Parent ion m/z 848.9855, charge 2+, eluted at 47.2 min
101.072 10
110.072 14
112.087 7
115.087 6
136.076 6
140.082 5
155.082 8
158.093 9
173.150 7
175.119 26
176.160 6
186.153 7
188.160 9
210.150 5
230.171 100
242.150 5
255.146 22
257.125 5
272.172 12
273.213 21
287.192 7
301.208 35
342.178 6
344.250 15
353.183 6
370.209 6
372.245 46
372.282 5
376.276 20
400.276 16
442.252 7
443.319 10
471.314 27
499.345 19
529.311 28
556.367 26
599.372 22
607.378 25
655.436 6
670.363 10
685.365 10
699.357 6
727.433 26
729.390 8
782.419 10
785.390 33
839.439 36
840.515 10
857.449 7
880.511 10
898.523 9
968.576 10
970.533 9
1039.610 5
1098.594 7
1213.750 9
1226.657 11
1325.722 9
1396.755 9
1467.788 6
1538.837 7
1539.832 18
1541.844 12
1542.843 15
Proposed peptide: (+229.16)-AAVQQLQAEGLSPR
Probability: 99%
PTMs: a TMT 6/10/11-plex tag on the N-terminus
Chemical formula: C70[13C]4H126N21[15N]O23
Monoisotopic mass: 1695.9471 Da
Precursor mass error: +5.5 ppm
Bonds covered: 11 of 13
Organism: Mus musculus
Observed mass: 1695.956 Da
Assigned peaks:
101.072 10 immonium Q
110.072 14 n/a
112.087 7 immonium R-17
115.087 6 n/a
136.076 6 n/a
140.082 5 n/a
155.082 8 n/a
158.093 9 y1-17
173.150 7 n/a
175.119 26 y1
176.160 6 n/a
186.153 7 n/a
188.160 9 n/a
210.150 5 n/a
230.171 100 intact tag
242.150 5 int. QL
255.146 22 y2-17
257.125 5 int. QQ
272.172 12 y2
273.213 21 a1
287.192 7 n/a
301.208 35 b1
342.178 6 y3-17
344.250 15 a2
353.183 6 n/a
370.209 6 int. QQL
372.245 46 b2
372.282 5 n/a
376.276 20 n/a
400.276 16 n/a
442.252 7 n/a
443.319 10 a3
471.314 27 b3
499.345 19 n/a
529.311 28 y5
556.367 26 n/a
599.372 22 b4
607.378 25 n/a
655.436 6 n/a
670.363 10 n/a
685.365 10 n/a
699.357 6 n/a
727.433 26 b5
729.390 8 y7
782.419 10 n/a
785.390 33 n/a
839.439 36 y8-18
840.515 10 b6
857.449 7 y8
880.511 10 n/a
898.523 9 n/a
968.576 10 b7
970.533 9 y9
1039.610 5 b8
1098.594 7 y10
1213.750 9 n/a
1226.657 11 y11
1325.722 9 y12
1396.755 9 y13
1467.788 6 n/a
1538.837 7 n/a
1539.832 18 n/a
1541.844 12 n/a
1542.843 15 n/a

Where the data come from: Taxon: Mus musculus. The sample: material: skeletal muscle. The proteins had been digested by trypsin. Instrument: Q Exactive HF.